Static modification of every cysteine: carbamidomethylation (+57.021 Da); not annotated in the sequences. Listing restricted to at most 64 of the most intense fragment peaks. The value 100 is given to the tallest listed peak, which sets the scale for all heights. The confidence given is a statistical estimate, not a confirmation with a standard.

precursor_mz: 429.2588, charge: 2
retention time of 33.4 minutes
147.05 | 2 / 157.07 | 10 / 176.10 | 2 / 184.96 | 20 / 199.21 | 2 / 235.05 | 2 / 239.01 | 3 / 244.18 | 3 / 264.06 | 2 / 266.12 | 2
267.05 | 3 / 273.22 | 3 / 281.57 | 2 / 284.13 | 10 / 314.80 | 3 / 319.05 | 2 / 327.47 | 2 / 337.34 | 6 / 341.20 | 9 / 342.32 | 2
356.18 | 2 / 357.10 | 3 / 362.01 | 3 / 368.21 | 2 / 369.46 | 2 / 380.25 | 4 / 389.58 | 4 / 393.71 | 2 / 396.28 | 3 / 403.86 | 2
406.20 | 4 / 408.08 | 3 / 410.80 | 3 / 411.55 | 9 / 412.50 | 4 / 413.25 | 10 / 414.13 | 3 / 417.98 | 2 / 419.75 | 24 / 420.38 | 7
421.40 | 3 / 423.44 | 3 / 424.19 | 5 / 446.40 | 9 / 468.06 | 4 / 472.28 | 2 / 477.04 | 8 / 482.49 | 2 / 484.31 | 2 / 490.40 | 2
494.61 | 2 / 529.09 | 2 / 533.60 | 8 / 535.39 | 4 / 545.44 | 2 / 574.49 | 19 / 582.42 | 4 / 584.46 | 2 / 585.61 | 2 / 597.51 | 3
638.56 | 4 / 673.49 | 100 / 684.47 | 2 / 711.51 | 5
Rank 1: AIVQGLEK [99%]
PTMs: none
Elemental formula: C38H68N10O12
Theoretical neutral mass: 856.5018 Da
Error: +1.4 ppm
Backbone bonds with an ion: 5 of 7
Measured neutral mass: 856.503 Da
Stretches of unproven order: A1-I2, G5-L6
What each peak is:
  446.40 y4
  574.49 y5
  673.49 y6
  184.96 b2
  284.13 b3
  582.42 b6
  711.51 b7
  157.07 a2

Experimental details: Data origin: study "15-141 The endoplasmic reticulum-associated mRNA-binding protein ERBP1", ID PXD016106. The origin of the sample is Trypanosoma brucei. The study characterises the Trypanosoma brucei ER-associated mRNA-binding protein ERBP1. Proteins co-purifying with TAP-tagged ERBP1 from bloodstream-form cells were identified by LC-MS in three independent experiments, with TAP-GFP cell lines as control. The sample: material: bloodstream-form cells, affinity-purified protein complexes; extract: tandem affinity purification eluate. Peptides were generated by digestion with trypsin. Which instrument and fragmentation? LTQ Orbitrap and CID. MS2 resolution: low (0.5 m/z tolerance).